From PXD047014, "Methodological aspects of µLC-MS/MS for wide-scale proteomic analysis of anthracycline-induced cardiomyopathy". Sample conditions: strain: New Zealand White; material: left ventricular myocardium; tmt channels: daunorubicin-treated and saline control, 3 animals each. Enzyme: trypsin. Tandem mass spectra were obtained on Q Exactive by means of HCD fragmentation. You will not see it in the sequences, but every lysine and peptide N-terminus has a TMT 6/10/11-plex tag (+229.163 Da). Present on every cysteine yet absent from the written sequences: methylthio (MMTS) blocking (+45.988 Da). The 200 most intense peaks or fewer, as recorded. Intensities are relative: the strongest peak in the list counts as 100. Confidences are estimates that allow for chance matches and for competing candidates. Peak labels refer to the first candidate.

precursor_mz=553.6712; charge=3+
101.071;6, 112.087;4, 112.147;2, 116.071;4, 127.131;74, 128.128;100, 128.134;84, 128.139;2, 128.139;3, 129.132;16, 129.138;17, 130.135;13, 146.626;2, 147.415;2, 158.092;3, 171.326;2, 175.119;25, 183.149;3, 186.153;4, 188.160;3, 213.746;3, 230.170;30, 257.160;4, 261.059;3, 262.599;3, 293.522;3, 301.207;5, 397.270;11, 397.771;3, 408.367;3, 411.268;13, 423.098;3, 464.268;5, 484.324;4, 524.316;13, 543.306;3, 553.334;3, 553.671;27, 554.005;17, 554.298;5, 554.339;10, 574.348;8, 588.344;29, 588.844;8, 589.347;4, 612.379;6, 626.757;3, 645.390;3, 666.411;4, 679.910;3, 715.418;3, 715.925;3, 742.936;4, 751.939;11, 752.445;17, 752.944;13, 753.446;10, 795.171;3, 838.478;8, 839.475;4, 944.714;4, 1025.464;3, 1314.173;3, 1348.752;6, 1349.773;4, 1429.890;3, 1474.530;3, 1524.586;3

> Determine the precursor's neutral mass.
1657.992 Da, which is the difference m/z − 1.00728 multiplied by 3.

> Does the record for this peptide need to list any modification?
No, none.

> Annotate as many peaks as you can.
175.119 y(1) +R, 484.324 y(4) +PLV, 612.379 y(5) +Q, 838.478 y(7) +PE, 301.207 b(1) +A, 464.268 b(2) +Y, 411.268 b(3)^2+ +K, 524.316 b(5)^2+ +PE, 588.344 b(6)^2+ +Q, 158.092 y(1)-NH3, 257.160 y(2)-NH3, 553.671 parent^3+, 101.071 Imm-Q, 112.087 Imm-R-NH3, 230.170 whole tag, 127.131 reporter ion, 128.128 reporter ion, 128.134 reporter ion, 128.139 reporter ion, 128.139 reporter ion, 129.132 reporter ion, 129.138 reporter ion, 130.135 reporter ion, 554.005 parent^3+ iso1, 554.339 parent^3+ iso2, 588.844 b(6)^2+ iso1, 589.347 b(6)^2+ iso2, 839.475 y(7) iso1

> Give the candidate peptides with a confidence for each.
AYKPEQPLVR
Probability correct: 0.99

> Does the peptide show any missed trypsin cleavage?
None present.